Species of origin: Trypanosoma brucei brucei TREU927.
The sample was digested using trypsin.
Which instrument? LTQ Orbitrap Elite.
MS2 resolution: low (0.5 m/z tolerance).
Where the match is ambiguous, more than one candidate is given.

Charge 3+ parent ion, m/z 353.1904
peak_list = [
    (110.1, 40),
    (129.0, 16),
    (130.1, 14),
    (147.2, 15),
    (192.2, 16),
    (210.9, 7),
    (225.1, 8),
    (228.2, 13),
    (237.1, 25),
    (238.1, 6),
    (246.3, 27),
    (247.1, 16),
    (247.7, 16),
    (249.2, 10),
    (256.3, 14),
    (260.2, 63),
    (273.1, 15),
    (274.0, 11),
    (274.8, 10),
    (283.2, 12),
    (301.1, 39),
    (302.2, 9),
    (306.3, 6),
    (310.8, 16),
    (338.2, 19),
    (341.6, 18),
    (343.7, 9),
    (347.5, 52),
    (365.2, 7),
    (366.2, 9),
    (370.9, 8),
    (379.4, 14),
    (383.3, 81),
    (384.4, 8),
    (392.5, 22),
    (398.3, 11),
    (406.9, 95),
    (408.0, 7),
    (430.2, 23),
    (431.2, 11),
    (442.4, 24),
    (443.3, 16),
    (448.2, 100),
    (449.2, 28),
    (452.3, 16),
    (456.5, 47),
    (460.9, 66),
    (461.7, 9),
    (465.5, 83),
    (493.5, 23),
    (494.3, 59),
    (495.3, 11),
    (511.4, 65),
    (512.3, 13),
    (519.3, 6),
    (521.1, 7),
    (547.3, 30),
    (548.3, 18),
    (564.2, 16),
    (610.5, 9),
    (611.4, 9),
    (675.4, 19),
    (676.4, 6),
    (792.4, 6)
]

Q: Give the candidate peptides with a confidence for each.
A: HYFVQHVK
Probability: 0.99

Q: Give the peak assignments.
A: y1 = 147.2, y2 = 246.3, y3 = 383.3, y3^2 = 192.2, y4 = 511.4, y4^2 = 256.3, y5 = 610.5, y6^2 = 379.4, y7^2 = 460.9, b2 = 301.1, b3 = 448.2, b4 = 547.3, b5 = 675.4, b5^2 = 338.2, b6^2 = 406.9, b7^2 = 456.5, y1-H2O = 129.0, y2-H2O = 228.2, y3-H2O = 365.2, y3-NH3 = 366.2, b2-H2O = 283.2, b3-H2O = 430.2, a2 = 273.1, parent-H2O^3 = 347.5, immonium H = 110.1, y3+i = 384.4, b3+i = 449.2, y4+i = 512.3, b5+i = 676.4

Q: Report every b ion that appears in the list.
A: b2, b3, b4, b5, b6 and b7.